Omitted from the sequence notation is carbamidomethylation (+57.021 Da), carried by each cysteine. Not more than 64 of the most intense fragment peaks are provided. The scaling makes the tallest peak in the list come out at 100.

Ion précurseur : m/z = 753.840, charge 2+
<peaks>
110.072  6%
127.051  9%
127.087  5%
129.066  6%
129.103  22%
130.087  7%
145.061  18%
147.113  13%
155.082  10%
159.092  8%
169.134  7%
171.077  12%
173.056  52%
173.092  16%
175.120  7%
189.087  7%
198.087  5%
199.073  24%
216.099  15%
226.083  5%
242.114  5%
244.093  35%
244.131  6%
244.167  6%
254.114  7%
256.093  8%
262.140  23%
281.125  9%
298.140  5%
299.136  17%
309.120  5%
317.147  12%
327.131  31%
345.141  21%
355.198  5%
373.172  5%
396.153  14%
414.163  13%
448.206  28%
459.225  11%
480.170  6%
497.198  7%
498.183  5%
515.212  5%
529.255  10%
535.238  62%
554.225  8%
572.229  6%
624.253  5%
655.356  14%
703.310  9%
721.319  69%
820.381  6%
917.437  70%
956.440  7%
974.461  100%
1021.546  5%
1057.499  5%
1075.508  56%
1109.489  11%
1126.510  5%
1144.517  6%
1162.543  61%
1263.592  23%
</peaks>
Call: N[Deamidated]GATSTGPVWSGEDK
Probability correct: 0.98
Elemental formula: C63H95N17O26
Matched intensity: 81%
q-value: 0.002
Measured neutral mass: 1505.665 Da
Peak assignments: 147.113 y1+ | 262.140 y2+ | 448.206 y4+ | 535.238 y5+ | 721.319 y6+ | 820.381 y7+ | 917.437 y8+ | 459.225 y8++ | 974.461 y9+ | 1075.508 y10+ | 1162.543 y11+ | 1263.592 y12+ | 173.056 b2+ | 244.093 b3+ | 345.141 b4+ | 129.103 y1-H2O+ | 130.087 y1-NH3+ | 244.131 y2-H2O+ | 373.172 y3-H2O+ | 703.310 y6-H2O+ | 956.440 y9-H2O+ | 1057.499 y10-H2O+ | 529.255 y10-H2O++ | 226.083 b3-H2O+ | 327.131 b4-H2O+ | 414.163 b5-H2O+ | 515.212 b6-H2O+ | 572.229 b7-H2O+ | 145.061 a2+ | 216.099 a3+ | 317.147 a4+ | 127.087 internal-GP-CO | 129.066 internal-GA | 155.082 internal-GP | 171.077 internal-TS-H2O | 173.092 internal-AT | 189.087 internal-TS | 355.198 internal-TGPV | 159.092 W immonium

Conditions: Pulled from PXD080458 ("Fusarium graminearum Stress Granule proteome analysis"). organism=Fusarium graminearum. Recorded for this sample: extract: stress granule-enriched fraction. Proteolysis was carried out with trypsin. MS/MS acquired on Q Exactive.